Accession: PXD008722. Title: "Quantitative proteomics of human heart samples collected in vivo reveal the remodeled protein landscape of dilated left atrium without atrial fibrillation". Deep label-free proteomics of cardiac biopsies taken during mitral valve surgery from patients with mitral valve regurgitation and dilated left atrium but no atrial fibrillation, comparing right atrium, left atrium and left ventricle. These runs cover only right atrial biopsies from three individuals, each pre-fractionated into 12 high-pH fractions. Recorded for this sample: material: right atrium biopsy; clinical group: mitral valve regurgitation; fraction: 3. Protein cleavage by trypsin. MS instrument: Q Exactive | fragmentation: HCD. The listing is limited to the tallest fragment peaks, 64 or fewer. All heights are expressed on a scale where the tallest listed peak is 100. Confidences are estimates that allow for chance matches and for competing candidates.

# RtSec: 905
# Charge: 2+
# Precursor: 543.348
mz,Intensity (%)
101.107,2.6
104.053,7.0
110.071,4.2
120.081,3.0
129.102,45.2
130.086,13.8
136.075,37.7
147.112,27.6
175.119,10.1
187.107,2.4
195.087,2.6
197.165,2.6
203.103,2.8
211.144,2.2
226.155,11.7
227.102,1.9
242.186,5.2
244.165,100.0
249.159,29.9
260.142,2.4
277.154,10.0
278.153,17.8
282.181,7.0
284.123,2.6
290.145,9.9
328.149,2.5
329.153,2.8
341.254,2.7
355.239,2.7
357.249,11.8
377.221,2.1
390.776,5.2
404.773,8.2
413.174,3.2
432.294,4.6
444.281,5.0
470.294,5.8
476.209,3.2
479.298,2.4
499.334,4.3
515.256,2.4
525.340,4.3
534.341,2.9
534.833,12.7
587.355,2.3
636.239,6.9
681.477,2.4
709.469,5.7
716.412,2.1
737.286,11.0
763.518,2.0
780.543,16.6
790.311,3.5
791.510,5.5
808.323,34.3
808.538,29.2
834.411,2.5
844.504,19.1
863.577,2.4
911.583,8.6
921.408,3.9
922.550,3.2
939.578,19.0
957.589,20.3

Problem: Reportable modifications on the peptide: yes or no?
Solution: No, none.

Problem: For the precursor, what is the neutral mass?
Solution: That works out to 1084.681 Da: (m/z − 1.00728) × 2.

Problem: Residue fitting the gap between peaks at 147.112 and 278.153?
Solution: The residue matching the gap of 131.041 is methionine (M), residue mass 131.040.

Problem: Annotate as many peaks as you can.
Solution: [(147.112, "y1"), (278.153, "y2"), (377.221, "y3"), (587.355, "y5"), (844.504, "y7"), (957.589, "y8"), (479.298, "y8++"), (242.186, "b2"), (499.334, "b4"), (709.469, "b6"), (355.239, "b6++"), (808.538, "b7"), (404.773, "b7++"), (939.578, "b8"), (470.294, "b8++"), (129.102, "y1-H2O"), (130.086, "y1-NH3"), (260.142, "y2-H2O"), (791.510, "b7-NH3"), (922.550, "b8-NH3"), (101.107, "a1"), (681.477, "a6"), (780.543, "a7"), (911.583, "a8"), (534.341, "precursor-H2O++"), (534.833, "precursor-NH3++"), (104.053, "Imm-M")]

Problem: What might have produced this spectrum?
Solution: KLTRPLVMK (firm)

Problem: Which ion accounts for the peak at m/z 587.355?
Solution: Peak m/z 587.355 -> y5: the last 5 residues (PLVMK), charge 1+.

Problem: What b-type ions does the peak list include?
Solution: b2, b4, b6, b7 and b8.

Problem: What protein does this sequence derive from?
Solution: Copine-3 (CPNE3, O75131), residues 110 to 118.